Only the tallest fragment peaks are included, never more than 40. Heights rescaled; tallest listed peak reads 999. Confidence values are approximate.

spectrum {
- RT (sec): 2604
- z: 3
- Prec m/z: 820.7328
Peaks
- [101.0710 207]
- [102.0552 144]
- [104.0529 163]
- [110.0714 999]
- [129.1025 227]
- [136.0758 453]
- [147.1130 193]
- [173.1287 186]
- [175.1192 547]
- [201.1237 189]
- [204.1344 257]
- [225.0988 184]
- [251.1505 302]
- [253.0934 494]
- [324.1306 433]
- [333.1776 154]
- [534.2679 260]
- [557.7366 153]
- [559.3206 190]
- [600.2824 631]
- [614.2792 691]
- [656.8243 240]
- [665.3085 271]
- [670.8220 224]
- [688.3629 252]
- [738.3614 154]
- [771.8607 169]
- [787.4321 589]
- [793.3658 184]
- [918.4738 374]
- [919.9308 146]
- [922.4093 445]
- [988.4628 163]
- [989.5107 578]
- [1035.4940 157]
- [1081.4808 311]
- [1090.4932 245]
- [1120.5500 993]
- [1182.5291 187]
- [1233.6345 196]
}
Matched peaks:
mz,ion
110.0714,immonium H
1120.5500,y10+
614.2792,b12++
787.4321,y7+
989.5107,y9+
175.1192,y1+
253.0934,internal DH
918.4738,y8+
251.1505,internal HI
688.3629,y6+
1090.4932,b11+
670.8220,b13++
1233.6345,y11+
559.3206,y5+
201.1237,b2+
173.1287,a2+
225.0988,internal HS
771.8607,b15++
104.0529,immonium M
988.4628,y17++
919.9308,y16++
102.0552,immonium E
Candidates, best first:
1) LSAGGVHSHEDHIMAMVELAAER: 99%
Elemental formula: C103H166N32O34S2; Calculated mass: 2459.1686 Da; Precursor error: +3.3 ppm; Intensity explained: 62%; Bonds covered: 12 of 22; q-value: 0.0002; Peptide ends: one end was not made by the enzyme; Order not fixed by the main ion series: L1-S2, A3-V6, S8-D11, L19-E22

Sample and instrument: Protein cleavage by trypsin. Acquired with HCD fragmentation.